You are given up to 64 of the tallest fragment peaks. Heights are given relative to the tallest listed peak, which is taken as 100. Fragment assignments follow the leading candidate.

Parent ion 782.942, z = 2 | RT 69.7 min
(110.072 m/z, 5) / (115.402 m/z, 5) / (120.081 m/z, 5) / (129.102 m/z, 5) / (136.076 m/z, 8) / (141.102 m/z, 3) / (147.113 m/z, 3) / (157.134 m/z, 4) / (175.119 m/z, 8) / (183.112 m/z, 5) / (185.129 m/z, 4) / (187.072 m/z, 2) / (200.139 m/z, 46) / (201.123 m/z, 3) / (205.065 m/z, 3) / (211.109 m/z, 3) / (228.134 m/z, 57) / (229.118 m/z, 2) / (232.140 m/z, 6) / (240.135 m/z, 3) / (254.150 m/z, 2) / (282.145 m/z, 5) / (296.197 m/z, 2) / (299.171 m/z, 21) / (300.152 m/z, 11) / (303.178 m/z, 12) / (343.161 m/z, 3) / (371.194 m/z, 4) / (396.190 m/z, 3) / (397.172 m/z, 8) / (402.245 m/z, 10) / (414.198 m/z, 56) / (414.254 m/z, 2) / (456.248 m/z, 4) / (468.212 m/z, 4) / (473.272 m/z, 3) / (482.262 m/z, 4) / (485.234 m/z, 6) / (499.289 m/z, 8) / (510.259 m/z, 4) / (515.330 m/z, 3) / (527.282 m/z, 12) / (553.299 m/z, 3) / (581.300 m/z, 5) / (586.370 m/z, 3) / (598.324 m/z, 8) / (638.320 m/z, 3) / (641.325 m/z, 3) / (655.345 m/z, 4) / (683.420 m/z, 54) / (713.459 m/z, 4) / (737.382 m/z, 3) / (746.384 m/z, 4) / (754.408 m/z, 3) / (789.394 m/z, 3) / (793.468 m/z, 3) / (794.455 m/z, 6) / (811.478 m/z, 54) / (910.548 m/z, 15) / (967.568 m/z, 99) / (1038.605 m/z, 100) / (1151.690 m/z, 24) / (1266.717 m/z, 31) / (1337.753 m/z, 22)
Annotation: 175.119 (y1 +R), 232.140 (y2 +G), 303.178 (y3 +A), 402.245 (y4 +V), 515.330 (y5 +L), 586.370 (y6 +A), 683.420 (y7 +P), 811.478 (y8 +Q), 910.548 (y9 +V), 967.568 (y10 +G), 1038.605 (y11 +A), 1151.690 (y12 +I), 1266.717 (y13 +D), 1337.753 (y14 +A), 228.134 (b2 +NL), 299.171 (b3 +A), 414.198 (b4 +D), 527.282 (b5 +I), 598.324 (b6 +A), 655.345 (b7 +G), 754.408 (b8 +V), 794.455 (y8-NH3), 211.109 (b2-NH3), 282.145 (b3-NH3), 396.190 (b4-H2O), 397.172 (b4-NH3), 510.259 (b5-NH3), 638.320 (b7-NH3), 737.382 (b8-NH3), 200.139 (a2), 499.289 (a5), 157.134 (internal LA-CO), 185.129 (internal LA), 187.072 (internal AD), 201.123 (internal DI-CO), 229.118 (internal DI), 371.194 (internal ADIA)
What it could be:
1) NLADIAGVQPALVAGR - 0.99
Modified residues: none
Chemical formula: C68H117N21O21
Calculated mass: 1563.8733 Da
Intensity explained: 87%
Bond coverage: 14 of 15
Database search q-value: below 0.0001
Source protein: FAD-dependent pyridine nucleotide-disulfide oxidoreductase (Pden_2324, A1B4H1)
Protein's organism: Paracoccus denitrificans
Order not fixed by the main ion series: N1-L2

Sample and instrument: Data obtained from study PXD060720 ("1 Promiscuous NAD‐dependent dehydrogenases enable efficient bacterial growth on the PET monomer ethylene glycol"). Source organism: Paracoccus denitrificans SD1. The study asks which enzymes let Paracoccus denitrificans grow on the PET monomer ethylene glycol. Label-free whole-cell proteomics compared cells grown on ethylene glycol with cells grown on glyoxylate, and also profiled laboratory-evolved strains grown on ethylene glycol. The sample: material: cells. Digestion was done with trypsin. Spectra were recorded on Orbitrap Exploris 480 using HCD fragmentation.